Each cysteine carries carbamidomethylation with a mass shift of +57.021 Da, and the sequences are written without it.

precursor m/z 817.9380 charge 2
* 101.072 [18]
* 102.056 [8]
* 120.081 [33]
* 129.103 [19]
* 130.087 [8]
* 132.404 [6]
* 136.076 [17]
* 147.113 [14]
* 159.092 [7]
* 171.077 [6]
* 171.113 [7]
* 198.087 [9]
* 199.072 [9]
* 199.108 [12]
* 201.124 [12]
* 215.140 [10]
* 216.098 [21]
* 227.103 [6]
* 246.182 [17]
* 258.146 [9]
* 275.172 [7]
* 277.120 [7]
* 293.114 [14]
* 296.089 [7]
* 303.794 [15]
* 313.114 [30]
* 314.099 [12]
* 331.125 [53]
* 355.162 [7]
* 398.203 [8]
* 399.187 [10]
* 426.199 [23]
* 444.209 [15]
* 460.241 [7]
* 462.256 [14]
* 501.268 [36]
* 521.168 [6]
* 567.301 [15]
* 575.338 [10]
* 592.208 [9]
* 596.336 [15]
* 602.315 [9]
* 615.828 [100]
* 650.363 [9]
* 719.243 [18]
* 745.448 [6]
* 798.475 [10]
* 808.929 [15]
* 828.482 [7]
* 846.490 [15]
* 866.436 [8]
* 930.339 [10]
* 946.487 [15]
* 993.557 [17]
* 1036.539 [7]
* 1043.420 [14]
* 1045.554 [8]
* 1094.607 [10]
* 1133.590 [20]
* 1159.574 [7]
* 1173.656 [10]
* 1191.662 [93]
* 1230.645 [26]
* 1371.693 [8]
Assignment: QSDLPTFTGLITDVK (confident)
Modified residues: none
Chemical formula: C73H119N17O25
Calculated monoisotopic mass: 1633.8563 Da
Intensity explained: 52%
Bond coverage: 11 of 14
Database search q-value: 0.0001
Measured neutral mass: 1633.861 Da
Peptide ends: one end was not made by the enzyme
Residues the ladder does not order: Q1-S2, G9-L10, T12-D13
Annotated peaks: {"y1": 147.113, "y2": 246.182, "y4": 462.256, "y5": 575.338, "y7": 745.448, "y8": 846.490, "y9": 993.557, "y10": 1094.607, "y11": 1191.662, "y11²⁺": 596.336, "b2": 216.098, "b3": 331.125, "b4": 444.209, "y1-H2O": 129.103, "y1-NH3": 130.087, "y8-H2O": 828.482, "y11-H2O": 1173.656, "b2-H2O": 198.087, "b2-NH3": 199.072, "b3-H2O": 313.114, "b3-NH3": 314.099, "b4-H2O": 426.199, "b13-H2O": 1371.693, "a1": 101.072, "prec-H2O²⁺": 808.929, "internal-GL": 171.113, "internal-PT": 199.108, "internal-IT": 215.140, "imm. F": 120.081}

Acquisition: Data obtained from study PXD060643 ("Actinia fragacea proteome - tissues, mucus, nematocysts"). Species of origin: Actinia fragacea. Sample conditions: extract: SDT buffer protein extract, trypsin digest. Enzymatic digestion was performed using trypsin. Acquired on Q Exactive HF with HCD.